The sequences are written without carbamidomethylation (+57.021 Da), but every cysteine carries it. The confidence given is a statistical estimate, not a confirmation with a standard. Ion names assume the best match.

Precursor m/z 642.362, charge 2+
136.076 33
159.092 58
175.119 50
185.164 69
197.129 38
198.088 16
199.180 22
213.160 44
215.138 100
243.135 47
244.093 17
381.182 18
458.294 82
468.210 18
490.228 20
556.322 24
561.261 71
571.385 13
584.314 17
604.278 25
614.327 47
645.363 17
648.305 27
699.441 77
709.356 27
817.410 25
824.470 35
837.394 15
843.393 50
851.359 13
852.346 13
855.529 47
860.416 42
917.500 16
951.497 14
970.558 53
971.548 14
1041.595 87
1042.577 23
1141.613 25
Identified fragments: 458.294 (y_4), 571.385 (y_5 +L), 699.441 (y_6 +Q), 855.529 (y_8 +GV), 970.558 (y_9 +D), 1041.595 (y_10 +A), 243.135 (b_2 +EL), 468.210 (b_5-H2O), 215.138 (a_2), 244.093 (internal ADG)
First choice: ELADGVQLPTLK - firm
Elemental formula: C57H98N14O19
Monoisotopic mass: 1282.7133 Da
Matched intensity: 37%
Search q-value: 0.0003
Measured neutral mass: 1282.709 Da

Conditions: The sample was taken from Pseudomonas aeruginosa BWHPSA046. The sample: strain: PAO1; material: total cell lysate; extract: streptavidin enrichment of desthiobiotin-clicked proteins. Digestion: trypsin. Measured on Q Exactive Plus. Note that fragments of known charge are reported as if singly charged.